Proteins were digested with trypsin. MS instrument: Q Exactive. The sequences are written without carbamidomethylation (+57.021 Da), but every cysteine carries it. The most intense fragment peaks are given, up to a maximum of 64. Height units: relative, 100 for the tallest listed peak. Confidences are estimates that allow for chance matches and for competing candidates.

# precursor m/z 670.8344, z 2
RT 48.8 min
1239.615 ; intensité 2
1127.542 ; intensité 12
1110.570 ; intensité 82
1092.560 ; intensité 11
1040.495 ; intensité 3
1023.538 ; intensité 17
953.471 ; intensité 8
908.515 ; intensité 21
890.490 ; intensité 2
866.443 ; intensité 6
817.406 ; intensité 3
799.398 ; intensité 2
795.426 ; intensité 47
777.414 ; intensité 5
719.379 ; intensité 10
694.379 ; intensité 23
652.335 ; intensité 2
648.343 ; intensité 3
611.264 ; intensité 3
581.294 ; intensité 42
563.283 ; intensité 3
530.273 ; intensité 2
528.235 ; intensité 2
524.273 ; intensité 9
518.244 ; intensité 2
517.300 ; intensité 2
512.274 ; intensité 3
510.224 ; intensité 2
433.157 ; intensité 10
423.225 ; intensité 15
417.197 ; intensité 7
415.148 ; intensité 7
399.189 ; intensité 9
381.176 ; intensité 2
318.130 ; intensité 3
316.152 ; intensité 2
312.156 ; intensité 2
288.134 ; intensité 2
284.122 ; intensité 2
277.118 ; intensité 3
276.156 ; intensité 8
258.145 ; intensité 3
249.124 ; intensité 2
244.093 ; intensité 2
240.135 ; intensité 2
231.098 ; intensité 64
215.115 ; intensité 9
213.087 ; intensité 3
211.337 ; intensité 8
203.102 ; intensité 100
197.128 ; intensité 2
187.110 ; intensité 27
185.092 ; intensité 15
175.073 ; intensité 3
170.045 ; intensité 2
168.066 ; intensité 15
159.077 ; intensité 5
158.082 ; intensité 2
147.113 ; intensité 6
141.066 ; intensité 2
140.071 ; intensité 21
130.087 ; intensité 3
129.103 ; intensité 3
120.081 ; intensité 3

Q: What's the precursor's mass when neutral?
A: Result 1339.654 Da; calc: (m/z − 1.00728) × 2.

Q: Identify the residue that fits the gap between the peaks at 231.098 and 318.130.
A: Gap of 87.032 observed, consistent with residue mass 87.032 for serine (S).

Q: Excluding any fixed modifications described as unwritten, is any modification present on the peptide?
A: No.

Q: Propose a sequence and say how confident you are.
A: TESDLTLGTFEK - 0.99

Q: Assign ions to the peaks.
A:
120.081: immonium F
129.103: y1-H2O
130.087: y1-NH3
141.066: GT-H2O internal
147.113: y1
159.077: GT internal
203.102: a2
213.087: b2-H2O
231.098: b2
249.124: TF internal
258.145: y2-H2O
276.156: y2
277.118: FE internal
316.152: SDL internal
318.130: b3
415.148: b4-H2O
417.197: SDLT internal
423.225: y3
433.157: b4
512.274: y9++
524.273: y4
528.235: b5-H2O
563.283: y5-H2O
581.294: y5
694.379: y6
777.414: y7-H2O
795.426: y7
908.515: y8
1023.538: y9
1092.560: y10-H2O
1110.570: y10
1239.615: y11
Apparently also in the isolation window: DVSSSFAMEQIK, 2+, precursor 671.32. Ions: y4 517.300, y5 648.343, y6 719.379, y7 866.443, y10 1127.542